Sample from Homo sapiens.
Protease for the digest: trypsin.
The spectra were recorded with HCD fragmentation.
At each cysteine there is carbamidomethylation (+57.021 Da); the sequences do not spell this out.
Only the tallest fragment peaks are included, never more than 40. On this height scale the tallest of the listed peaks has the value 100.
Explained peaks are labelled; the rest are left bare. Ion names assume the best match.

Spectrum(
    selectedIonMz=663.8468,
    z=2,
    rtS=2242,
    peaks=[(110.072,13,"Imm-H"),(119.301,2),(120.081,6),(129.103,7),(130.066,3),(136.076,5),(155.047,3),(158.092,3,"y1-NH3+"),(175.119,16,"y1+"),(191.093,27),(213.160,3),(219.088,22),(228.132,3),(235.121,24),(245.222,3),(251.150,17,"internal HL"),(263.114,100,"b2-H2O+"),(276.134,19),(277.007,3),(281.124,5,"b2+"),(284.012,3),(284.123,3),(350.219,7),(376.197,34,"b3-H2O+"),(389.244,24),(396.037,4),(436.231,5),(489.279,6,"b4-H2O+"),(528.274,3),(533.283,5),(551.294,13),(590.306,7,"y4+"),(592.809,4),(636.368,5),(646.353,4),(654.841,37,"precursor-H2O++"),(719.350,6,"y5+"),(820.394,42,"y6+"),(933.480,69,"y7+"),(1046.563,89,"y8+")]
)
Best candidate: [+42.0106]-THLLTETWQR
Posterior probability: 0.99
PTMs: acetylation on the N-terminus; Elemental formula: C59H91N17O18; Calculated mass: 1325.6728 Da; Share of listed intensity explained: 68%; From protein: Deoxyribonuclease-2-beta (DNASE2B, Q8WZ79)